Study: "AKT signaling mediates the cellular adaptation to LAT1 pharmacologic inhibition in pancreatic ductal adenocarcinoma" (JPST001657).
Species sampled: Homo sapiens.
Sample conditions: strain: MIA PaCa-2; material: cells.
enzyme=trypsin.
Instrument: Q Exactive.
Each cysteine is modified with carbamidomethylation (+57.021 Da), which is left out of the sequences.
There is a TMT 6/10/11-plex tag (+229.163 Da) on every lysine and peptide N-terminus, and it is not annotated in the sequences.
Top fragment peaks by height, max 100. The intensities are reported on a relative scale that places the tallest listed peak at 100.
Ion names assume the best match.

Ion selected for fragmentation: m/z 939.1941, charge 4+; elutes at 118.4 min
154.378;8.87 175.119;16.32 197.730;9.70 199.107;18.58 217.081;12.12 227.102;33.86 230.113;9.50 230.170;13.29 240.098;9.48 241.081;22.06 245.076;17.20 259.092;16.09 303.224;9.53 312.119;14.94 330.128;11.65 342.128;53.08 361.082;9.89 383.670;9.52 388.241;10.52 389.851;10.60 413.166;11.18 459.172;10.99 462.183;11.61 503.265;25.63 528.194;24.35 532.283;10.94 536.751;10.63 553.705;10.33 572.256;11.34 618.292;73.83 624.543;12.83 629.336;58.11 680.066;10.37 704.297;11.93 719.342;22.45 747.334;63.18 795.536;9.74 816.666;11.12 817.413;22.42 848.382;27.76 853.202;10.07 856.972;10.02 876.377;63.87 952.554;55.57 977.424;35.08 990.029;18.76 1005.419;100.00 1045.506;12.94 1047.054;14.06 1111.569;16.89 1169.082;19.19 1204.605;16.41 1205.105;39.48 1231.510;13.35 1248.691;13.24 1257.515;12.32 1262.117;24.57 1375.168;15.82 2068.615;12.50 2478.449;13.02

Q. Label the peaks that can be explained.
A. 175.119 y1, 532.283 y5, 629.336 y6, 952.554 y9, 990.029 y18²⁺, 1047.054 y19²⁺, 1111.569 y20²⁺, 1169.082 y21²⁺, 1204.605 y22²⁺, 1262.117 y23²⁺, 1375.168 y25²⁺, 388.241 b2, 503.265 b3, 618.292 b4, 747.334 b5, 876.377 b6, 1005.419 b7, 1231.510 b9, 303.224 a1, 719.342 a5, 848.382 a6, 977.424 a7, 199.107 internal EP-CO, 217.081 internal DE-CO, 227.102 internal EP, 230.113 internal TQ, 241.081 internal EE-H2O, 245.076 internal DE, 259.092 internal EE, 312.119 internal AEE-H2O, 330.128 internal AEE, 342.128 internal PED, 413.166 internal PEDA, 459.172 internal AEEE, 528.194 internal PEDAD, 230.170 whole tag, 1205.105 y22²⁺ isotope

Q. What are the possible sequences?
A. TGDDEEEPEDADENAEEELLRGEPLLPAGTQR
Confidence in the match: high
Alternatives: none close

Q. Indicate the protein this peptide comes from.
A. Putative GTP-binding protein 6 (GTPBP6, O43824), residues 66 to 97.

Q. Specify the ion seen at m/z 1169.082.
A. At m/z 1169.082 the ion is y21²⁺, which denotes the last 21 residues (DENAEEELLRGEPLLPAGTQR), charge 2+.

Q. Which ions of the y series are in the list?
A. y1, y5, y6, y9, y18, y19, y20, y21, y22, y23 and y25.